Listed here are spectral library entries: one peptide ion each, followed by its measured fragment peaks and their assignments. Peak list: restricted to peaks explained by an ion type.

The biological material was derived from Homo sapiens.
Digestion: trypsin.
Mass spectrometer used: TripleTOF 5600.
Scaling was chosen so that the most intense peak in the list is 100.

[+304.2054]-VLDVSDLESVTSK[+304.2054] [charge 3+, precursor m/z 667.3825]
x = 305.213 intensity = 29 ion = intact tag
x = 404.280 intensity = 67 ion = b1+
x = 451.317 intensity = 98 ion = y1+
x = 517.366 intensity = 20 ion = b2+
x = 538.353 intensity = 67 ion = y2+
x = 632.393 intensity = 100 ion = b3+
x = 639.401 intensity = 71 ion = y3+
x = 731.448 intensity = 12 ion = b4+
x = 825.511 intensity = 9 ion = y5+
x = 933.524 intensity = 71 ion = b6+
x = 1046.604 intensity = 17 ion = b7+
x = 1244.677 intensity = 25 ion = b9-H2O+
x = 1262.678 intensity = 6 ion = b9+
Match confidence: confident

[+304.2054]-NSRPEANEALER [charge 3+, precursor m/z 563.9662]
x = 112.089 intensity = 11 ion = imm(R-NH3)
x = 158.091 intensity = 17 ion = y1-NH3+
x = 175.120 intensity = 82 ion = y1+
x = 315.132 intensity = 5 ion = int. EAN
x = 419.263 intensity = 16 ion = b1+
x = 488.285 intensity = 21 ion = y4+
x = 506.296 intensity = 10 ion = b2+
x = 537.276 intensity = 6 ion = b7++
x = 601.814 intensity = 20 ion = b8++
x = 637.324 intensity = 12 ion = b9++
x = 645.373 intensity = 12 ion = b3-NH3+
x = 693.854 intensity = 12 ion = b10++
x = 731.365 intensity = 7 ion = y6+
x = 802.398 intensity = 11 ion = y7+
x = 931.451 intensity = 7 ion = y8+
x = 1028.507 intensity = 28 ion = y9+
x = 1689.879 intensity = 100 ion = precursor+
Match confidence: confident

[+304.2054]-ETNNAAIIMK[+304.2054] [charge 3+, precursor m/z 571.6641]
x = 305.212 intensity = 24 ion = intact tag
x = 406.260 intensity = 6 ion = a1+
x = 434.256 intensity = 58 ion = b1+
x = 451.322 intensity = 100 ion = y1+
x = 517.292 intensity = 8 ion = b2-H2O+
x = 535.304 intensity = 16 ion = b2+
x = 582.358 intensity = 62 ion = y2+
x = 649.336 intensity = 22 ion = b3+
x = 695.442 intensity = 48 ion = y3+
x = 763.390 intensity = 66 ion = b4+
x = 817.399 intensity = 9 ion = b5-NH3+
x = 834.428 intensity = 22 ion = b5+
x = 905.449 intensity = 97 ion = b6+
Match confidence: confident

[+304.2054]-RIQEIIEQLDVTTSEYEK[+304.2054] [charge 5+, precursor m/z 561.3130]
x = 136.075 intensity = 94 ion = imm(Y)
x = 451.318 intensity = 100 ion = y1+
x = 529.330 intensity = 18 ion = b6++
x = 580.352 intensity = 47 ion = y2+
x = 593.860 intensity = 20 ion = b7++
x = 803.499 intensity = 20 ion = a4+
x = 831.500 intensity = 47 ion = b4+
x = 944.587 intensity = 30 ion = b5+
x = 959.485 intensity = 7 ion = y5+
x = 1029.666 intensity = 9 ion = a6+
x = 1057.683 intensity = 15 ion = b6+
x = 1186.687 intensity = 6 ion = b7+
x = 1314.760 intensity = 26 ion = b8+
x = 1542.877 intensity = 32 ion = b10+
Match confidence: confident